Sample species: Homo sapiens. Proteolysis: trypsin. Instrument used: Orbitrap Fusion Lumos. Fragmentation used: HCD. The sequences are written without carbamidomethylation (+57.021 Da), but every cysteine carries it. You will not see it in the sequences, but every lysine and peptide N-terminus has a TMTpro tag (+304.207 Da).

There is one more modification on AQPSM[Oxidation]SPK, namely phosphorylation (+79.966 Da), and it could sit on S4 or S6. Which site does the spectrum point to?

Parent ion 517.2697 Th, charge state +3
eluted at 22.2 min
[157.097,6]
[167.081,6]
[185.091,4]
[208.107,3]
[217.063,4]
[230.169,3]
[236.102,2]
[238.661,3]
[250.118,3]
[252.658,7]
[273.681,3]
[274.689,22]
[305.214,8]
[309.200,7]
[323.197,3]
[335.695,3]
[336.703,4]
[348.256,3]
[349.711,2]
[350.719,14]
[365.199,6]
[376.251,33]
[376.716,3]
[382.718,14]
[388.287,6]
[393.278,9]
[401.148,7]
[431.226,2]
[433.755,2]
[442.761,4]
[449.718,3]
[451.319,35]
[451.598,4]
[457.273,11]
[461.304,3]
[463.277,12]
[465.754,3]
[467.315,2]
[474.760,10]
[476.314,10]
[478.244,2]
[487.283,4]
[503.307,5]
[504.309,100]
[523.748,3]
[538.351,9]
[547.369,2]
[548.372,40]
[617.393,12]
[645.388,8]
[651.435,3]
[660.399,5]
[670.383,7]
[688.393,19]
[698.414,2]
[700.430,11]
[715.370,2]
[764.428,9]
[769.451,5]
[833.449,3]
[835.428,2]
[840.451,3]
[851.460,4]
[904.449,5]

It is S6, and not S4, that fits b4 at 688.393, y3 at 715.370 and b5 at 835.428. The modified site is S6, giving AQPSM[Oxidation]S[Phospho]PK.

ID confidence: 99%
Assignments: 157.097 -> int PS-CO, 167.081 -> int PS-H2O, 185.091 -> int PS, 274.689 -> y2²⁺, 305.214 -> whole tag, 309.200 -> y3-H3PO4²⁺, 348.256 -> a1, 376.251 -> b1, 382.718 -> y4-H3PO4²⁺, 451.319 -> y1, 474.760 -> y6-H3PO4²⁺, 476.314 -> a2, 487.283 -> b2-NH3, 504.309 -> b2, 523.748 -> y6²⁺, 548.372 -> y2, 617.393 -> y3-H3PO4, 660.399 -> a4, 670.383 -> b4-H2O, 688.393 -> b4, 715.370 -> y3, 764.428 -> y4-H3PO4, 835.428 -> b5, 851.460 -> y5-H3PO4, 904.449 -> b6-H3PO4